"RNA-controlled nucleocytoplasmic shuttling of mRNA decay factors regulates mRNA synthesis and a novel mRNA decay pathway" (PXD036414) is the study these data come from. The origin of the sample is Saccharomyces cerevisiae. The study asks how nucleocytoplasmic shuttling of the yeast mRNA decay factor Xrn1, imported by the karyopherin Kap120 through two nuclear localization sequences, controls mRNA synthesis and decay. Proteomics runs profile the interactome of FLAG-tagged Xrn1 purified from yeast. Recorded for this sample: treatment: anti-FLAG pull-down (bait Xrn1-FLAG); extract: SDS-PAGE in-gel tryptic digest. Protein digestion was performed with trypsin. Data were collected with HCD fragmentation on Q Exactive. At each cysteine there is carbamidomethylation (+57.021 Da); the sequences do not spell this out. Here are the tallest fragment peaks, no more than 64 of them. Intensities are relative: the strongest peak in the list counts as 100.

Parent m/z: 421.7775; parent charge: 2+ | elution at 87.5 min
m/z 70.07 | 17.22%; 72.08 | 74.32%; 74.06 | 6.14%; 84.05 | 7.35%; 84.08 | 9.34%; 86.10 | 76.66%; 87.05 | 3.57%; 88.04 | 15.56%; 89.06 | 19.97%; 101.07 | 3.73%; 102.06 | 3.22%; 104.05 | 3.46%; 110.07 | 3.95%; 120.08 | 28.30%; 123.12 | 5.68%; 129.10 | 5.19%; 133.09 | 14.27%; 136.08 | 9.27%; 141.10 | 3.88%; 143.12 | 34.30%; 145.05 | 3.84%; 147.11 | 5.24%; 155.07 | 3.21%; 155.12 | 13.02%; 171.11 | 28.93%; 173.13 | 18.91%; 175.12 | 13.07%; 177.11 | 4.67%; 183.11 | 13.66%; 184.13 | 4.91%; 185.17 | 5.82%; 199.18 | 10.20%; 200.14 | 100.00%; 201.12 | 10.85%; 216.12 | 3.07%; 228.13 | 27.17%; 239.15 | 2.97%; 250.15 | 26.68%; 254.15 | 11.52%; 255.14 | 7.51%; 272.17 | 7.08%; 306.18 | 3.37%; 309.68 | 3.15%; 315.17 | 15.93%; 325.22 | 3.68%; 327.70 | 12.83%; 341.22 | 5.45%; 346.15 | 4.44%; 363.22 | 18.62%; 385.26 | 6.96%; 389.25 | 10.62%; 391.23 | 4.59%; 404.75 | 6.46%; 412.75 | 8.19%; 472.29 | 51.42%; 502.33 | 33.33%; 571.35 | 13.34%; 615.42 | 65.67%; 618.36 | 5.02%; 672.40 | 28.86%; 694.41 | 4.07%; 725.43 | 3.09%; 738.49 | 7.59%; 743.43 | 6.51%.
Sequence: NIILTLR (leaning)
Labelled peaks:
mz,ion
74.06,immonium T
86.10,immonium L/I
175.12,y1
200.14,a2
228.13,b2
341.22,b3
389.25,y3
502.33,y4
615.42,y5
Probable second peptide in the scan: VATVSLPR (2+, m/z 421.76): b2 171.11, y3 385.26, y4 472.29, y5 571.35, y6 672.40